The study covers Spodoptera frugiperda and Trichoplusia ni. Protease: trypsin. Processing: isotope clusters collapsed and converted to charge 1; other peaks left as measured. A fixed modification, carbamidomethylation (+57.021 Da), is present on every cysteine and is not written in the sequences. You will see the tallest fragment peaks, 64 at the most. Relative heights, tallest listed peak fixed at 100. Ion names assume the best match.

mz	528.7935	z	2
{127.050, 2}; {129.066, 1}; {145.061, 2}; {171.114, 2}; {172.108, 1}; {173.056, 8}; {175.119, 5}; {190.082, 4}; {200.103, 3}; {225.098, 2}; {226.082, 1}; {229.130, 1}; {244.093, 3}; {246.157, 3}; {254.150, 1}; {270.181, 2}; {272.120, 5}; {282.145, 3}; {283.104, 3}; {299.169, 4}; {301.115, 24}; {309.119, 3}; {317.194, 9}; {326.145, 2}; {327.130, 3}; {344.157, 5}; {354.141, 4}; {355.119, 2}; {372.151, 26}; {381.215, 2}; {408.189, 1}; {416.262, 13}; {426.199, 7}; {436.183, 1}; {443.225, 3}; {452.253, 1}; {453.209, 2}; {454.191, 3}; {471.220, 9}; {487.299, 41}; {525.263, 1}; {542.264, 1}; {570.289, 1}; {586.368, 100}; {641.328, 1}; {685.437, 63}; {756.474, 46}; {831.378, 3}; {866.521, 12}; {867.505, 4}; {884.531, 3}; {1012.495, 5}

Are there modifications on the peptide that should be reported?
Modifications to report: none.

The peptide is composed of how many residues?
It has 11 residues.

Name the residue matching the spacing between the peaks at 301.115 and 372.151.
Gap of 71.036 observed, consistent with residue mass 71.037 for alanine (A).

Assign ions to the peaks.
a2 145.06
internal AV 171.11
internal QA-CO 172.11
b2 173.06
y1 175.12
internal QA 200.10
y2-NH3 229.13
internal DQ 244.09
y2 246.16
internal AVV 270.18
b3-H2O 283.10
b3 301.12
y3 317.19
a4 344.16
b4-H2O 354.14
b4 372.15
y4 416.26
a5 443.23
b5-H2O 453.21
b5-NH3 454.19
b5 471.22
y5 487.30
b6 570.29
y6 586.37
b7 641.33
y7 685.44
y8 756.47
y9-NH3 867.51
y9 884.53

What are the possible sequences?
GDQAVVAVAAR
Confidence in the match: 99%